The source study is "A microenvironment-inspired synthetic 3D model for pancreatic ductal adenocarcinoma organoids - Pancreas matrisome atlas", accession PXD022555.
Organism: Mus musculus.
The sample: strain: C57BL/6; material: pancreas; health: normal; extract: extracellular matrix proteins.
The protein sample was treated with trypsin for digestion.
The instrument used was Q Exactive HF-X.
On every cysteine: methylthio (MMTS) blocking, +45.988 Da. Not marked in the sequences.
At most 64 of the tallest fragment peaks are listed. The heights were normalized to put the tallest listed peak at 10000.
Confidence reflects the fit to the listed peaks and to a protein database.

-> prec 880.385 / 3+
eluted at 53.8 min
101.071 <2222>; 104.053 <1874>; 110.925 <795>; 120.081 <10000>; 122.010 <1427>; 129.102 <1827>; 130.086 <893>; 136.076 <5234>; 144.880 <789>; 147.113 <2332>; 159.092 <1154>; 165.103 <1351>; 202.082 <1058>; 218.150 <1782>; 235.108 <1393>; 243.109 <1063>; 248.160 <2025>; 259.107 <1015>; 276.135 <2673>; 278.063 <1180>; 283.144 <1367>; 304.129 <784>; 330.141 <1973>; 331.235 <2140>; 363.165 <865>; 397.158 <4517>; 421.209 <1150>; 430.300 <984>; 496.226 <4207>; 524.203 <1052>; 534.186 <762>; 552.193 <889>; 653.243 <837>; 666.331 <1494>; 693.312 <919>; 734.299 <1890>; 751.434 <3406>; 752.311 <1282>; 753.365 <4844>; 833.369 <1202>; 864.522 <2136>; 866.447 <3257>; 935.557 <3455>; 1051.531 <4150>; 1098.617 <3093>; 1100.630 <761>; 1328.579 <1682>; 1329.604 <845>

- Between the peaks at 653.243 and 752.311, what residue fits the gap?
  Gap: 99.068 | Match: valine (V) | Residue mass: 99.068

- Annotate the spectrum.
  * 147.11 = y1
* 248.16 = y2
* 397.16 = y3
* 496.23 = y4
* 666.33 = y6
* 753.37 = y7
* 866.45 = y8
* 1051.53 = y10
* 1328.58 = y12
* 552.19 = b5
* 653.24 = b6
* 752.31 = b7
* 129.10 = y1-H2O
* 130.09 = y1-NH3
* 534.19 = b5-H2O
* 734.30 = b7-H2O
* 833.37 = b8-H2O
* 524.20 = a5
* 202.08 = int. SN
* 243.11 = int. NQ
* 278.06 = int. CQ
* 330.14 = int. SNQ
* 693.31 = int. PCFTVV
* 101.07 = imm. Q
* 104.05 = imm. M
* 120.08 = imm. F

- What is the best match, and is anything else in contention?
  TGPCFTVVSNQMCQGQLSGIVCTK
Confidence in the match: almost certain, 99%
Close rivals: none found

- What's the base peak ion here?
  mz=120.081; ion=imm. F; description=the immonium ion of phenylalanine

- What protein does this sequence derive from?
  Fibrillin-1 (Fbn1, Q61554), residues 183 to 206.

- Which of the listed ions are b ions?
  b5, b6 and b7.